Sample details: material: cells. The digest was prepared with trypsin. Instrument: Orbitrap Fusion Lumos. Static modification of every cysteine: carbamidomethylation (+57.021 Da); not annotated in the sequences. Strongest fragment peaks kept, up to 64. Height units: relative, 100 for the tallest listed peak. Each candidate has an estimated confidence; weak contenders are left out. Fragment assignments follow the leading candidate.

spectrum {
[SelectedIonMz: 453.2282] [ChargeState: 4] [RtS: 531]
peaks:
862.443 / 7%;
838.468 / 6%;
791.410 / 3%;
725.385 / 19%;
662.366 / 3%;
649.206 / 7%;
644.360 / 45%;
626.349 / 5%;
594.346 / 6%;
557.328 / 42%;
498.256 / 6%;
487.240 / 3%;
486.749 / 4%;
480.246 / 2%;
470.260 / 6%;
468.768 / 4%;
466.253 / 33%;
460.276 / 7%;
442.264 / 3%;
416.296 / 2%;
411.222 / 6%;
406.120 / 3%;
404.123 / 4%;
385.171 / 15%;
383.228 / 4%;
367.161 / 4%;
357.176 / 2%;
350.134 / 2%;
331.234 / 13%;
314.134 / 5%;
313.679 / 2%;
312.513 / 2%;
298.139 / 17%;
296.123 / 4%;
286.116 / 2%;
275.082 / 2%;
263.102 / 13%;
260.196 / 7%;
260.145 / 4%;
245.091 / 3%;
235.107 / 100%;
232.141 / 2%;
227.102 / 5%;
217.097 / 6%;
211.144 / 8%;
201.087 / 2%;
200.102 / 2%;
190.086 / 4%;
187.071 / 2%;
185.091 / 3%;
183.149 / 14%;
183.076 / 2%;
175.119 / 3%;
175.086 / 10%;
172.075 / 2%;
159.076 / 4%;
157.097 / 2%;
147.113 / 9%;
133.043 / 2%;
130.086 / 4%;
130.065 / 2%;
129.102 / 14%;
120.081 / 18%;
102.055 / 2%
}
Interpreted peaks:
175.119: y1
232.141: y2
466.253: y4
594.346: y5
725.385: y6
838.468: y7
312.513: y8^3
406.120: b3
649.206: b5
411.222: y7-NH3^2
102.055: imm. E
133.043: imm. C(cam)
Candidates, best first:
1) NMCNELLPIMKPHGR | confident, 99%
Chemical formula: C76H128N24O21S3
Theoretical neutral mass: 1808.8848 Da
Error: -0.6 ppm
Matched intensity: 17%
Backbone bonds with an ion: 9 of 14
Observed mass: 1808.884 Da
Stretches of unproven order: N1-C3, N4-E5, P12-H13